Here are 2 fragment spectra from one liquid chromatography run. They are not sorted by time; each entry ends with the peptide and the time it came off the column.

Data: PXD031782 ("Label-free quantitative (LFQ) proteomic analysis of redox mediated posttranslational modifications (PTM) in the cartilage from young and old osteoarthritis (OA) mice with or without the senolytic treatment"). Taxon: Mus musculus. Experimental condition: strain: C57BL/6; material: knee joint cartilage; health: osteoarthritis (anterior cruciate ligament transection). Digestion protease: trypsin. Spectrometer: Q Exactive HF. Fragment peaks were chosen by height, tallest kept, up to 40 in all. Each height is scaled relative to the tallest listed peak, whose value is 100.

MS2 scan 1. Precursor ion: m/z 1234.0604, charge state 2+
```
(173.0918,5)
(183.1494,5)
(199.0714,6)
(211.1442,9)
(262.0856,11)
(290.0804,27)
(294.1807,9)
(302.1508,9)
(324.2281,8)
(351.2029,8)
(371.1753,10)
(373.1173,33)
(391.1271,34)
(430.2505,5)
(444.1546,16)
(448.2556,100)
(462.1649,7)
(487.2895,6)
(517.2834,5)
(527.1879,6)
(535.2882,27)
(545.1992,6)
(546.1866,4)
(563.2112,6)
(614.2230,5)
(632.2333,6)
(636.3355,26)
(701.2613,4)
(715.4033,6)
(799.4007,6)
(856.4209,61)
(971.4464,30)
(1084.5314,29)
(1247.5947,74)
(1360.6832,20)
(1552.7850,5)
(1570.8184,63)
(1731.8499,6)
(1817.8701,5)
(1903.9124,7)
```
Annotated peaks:
y(2) +FK: 294.1807
y(3) +G: 351.2029
y(4) +P: 448.2556
y(5) +S: 535.2882
y(6) +T: 636.3355
y(7) +Y: 799.4007
y(8) +G: 856.4209
y(9) +D: 971.4464
y(10) +L: 1084.5314
y(11) +Y: 1247.5947
y(12) +I: 1360.6832
y(14) +PL: 1570.8184
y(16) +SC[Carbamidomethyl]: 1817.8701
b(2) +C[Carbamidomethyl]E: 290.0804
b(3) +T: 391.1271
b(4) +A: 462.1649
b(5) +T: 563.2112
b(3)-H2O: 373.1173
b(4)-H2O: 444.1546
b(5)-H2O: 545.1992
b(6)-H2O: 632.2333
a(2): 262.0856
TA internal: 173.0918
PL-CO internal: 183.1494
PL internal: 211.1442
PGF internal: 302.1508
PLI internal: 324.2281
C[Carbamidomethyl]PL internal: 371.1753
PLIY internal: 487.2895
PLIYLD internal: 715.4033
First choice: C[Carbamidomethyl]ETATSSC[Carbamidomethyl]PLIYLDGYTSPGFK
Conf.: high
tR = 49.6 min

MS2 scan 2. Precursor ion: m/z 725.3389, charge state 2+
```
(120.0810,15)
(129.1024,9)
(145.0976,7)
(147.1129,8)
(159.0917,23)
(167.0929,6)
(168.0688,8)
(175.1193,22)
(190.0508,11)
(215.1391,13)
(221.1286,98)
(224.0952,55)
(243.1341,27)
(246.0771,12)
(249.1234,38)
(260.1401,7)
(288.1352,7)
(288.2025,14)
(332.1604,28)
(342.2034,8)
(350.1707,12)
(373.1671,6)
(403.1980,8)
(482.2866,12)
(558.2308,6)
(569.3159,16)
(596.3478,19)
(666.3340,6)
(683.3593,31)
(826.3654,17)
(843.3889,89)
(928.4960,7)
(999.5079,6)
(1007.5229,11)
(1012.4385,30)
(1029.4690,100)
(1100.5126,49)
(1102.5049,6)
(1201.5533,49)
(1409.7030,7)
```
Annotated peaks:
y(1) +R: 175.1193
y(2) +L: 288.2025
y(3) +H[Carbamidomethyl]: 482.2866
y(4) +S: 569.3159
y(5) +N: 683.3593
y(6) +C[Carbamidomethyl]: 843.3889
y(7) +W: 1029.4690
y(8) +A: 1100.5126
y(9) +T: 1201.5533
b(2) +TF: 249.1234
b(3) +T: 350.1707
y(5)-NH3: 666.3340
y(6)-NH3: 826.3654
y(7)-NH3: 1012.4385
b(3)-H2O: 332.1604
b(4)-H2O: 403.1980
a(2): 221.1286
F immonium: 120.0810
W immonium: 159.0917
First choice: TFTAWC[Carbamidomethyl]NSH[Carbamidomethyl]LR
Conf.: fairly high
tR = 29.8 min